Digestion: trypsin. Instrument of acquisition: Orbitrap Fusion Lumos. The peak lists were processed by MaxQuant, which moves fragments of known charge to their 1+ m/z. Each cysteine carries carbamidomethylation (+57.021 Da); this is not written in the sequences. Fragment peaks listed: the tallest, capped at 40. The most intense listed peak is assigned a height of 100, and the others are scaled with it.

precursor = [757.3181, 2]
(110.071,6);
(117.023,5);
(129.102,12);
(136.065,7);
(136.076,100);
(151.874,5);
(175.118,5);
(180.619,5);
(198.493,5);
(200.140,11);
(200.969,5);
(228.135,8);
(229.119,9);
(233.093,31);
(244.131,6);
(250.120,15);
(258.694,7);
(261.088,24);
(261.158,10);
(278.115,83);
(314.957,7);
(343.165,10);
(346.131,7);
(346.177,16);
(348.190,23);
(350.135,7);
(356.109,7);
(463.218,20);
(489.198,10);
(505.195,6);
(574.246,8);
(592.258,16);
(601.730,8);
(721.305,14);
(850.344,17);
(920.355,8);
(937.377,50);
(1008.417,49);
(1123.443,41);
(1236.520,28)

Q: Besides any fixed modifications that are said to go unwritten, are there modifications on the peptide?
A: None to report.

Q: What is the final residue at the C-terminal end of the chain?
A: K = lysine.

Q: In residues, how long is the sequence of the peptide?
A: 13 residues.

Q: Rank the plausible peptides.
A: YNLDASEEEDSNK
Match confidence: confident, 99%

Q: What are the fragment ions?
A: 261.158 [y2], 348.190 [y3], 463.218 [y4], 592.258 [y5], 721.305 [y6], 850.344 [y7], 937.377 [y8], 1008.417 [y9], 1123.443 [y10], 1236.520 [y11], 278.115 [b2], 129.102 [y1-18], 244.131 [y2-17], 574.246 [y5-18], 920.355 [y8-17], 261.088 [b2-17], 489.198 [b4-17], 250.120 [a2], 200.140 [int NL-28], 228.135 [int NL], 229.119 [int LD], 343.165 [int NLD], 136.076 [imm. Y]

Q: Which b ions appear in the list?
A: b2.

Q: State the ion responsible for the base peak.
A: m/z: 136.076 | Ion: imm. Y | Description: the immonium ion of tyrosine

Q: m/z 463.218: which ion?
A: Identity of m/z 463.218: y4 - the last 4 residues (DSNK), charge 1+.

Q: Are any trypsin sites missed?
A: It has none.